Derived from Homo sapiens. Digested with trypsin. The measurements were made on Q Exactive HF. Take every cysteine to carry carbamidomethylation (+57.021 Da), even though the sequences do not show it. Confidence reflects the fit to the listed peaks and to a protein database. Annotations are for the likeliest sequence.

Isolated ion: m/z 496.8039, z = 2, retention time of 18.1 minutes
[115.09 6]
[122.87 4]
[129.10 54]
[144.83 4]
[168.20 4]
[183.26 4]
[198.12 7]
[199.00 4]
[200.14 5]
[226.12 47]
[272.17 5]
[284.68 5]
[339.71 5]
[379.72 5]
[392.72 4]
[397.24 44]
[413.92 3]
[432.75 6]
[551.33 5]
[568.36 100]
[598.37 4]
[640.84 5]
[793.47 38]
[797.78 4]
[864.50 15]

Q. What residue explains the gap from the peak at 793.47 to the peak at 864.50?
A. Gap of 71.03 observed, consistent with residue mass 71.04 for alanine (A).

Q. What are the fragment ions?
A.
y2 +PR 272.17
y5 +PAK 568.36
y5++ 284.68
y7 +PQ 793.47
y7++ 397.24
y8 +A 864.50
y8++ 432.75
b2 +KA 200.14
y5-NH3 551.33
internal PQ-CO 198.12
internal PQ 226.12

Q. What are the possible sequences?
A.
* KAPQPAKPR: very strong

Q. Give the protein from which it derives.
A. Protein deacetylase HDAC6 (HDAC6, Q9UBN7), residues 854 to 862.